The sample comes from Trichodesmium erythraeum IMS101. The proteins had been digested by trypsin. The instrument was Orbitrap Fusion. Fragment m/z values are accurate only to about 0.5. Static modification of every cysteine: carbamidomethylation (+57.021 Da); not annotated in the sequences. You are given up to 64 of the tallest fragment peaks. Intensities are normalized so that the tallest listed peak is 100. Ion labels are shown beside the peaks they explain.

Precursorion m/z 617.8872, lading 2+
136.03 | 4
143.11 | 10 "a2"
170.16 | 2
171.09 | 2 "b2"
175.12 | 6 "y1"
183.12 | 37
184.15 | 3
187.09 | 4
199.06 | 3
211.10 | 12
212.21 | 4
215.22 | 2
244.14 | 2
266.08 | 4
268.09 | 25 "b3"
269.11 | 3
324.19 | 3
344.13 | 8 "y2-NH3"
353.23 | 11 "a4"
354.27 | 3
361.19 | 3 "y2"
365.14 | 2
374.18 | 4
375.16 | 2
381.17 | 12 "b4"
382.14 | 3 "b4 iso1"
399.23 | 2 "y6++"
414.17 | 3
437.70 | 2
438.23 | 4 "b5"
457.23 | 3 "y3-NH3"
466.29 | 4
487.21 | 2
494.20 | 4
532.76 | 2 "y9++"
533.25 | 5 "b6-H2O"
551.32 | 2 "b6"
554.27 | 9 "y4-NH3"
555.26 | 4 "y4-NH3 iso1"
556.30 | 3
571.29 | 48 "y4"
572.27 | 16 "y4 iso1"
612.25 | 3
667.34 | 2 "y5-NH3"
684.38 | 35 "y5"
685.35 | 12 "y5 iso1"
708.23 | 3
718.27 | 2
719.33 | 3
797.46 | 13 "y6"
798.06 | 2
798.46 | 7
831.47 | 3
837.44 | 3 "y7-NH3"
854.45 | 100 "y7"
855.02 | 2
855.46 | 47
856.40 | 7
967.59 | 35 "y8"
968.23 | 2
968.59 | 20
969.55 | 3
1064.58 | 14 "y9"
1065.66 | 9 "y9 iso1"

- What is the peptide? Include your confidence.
  - GIPLGILPIWR (confidence 0.99)

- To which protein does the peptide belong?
  Response regulator receiver modulated serine phosphatase with GAF sensor (Tery_4817, Q10VG0), residues 458 to 468.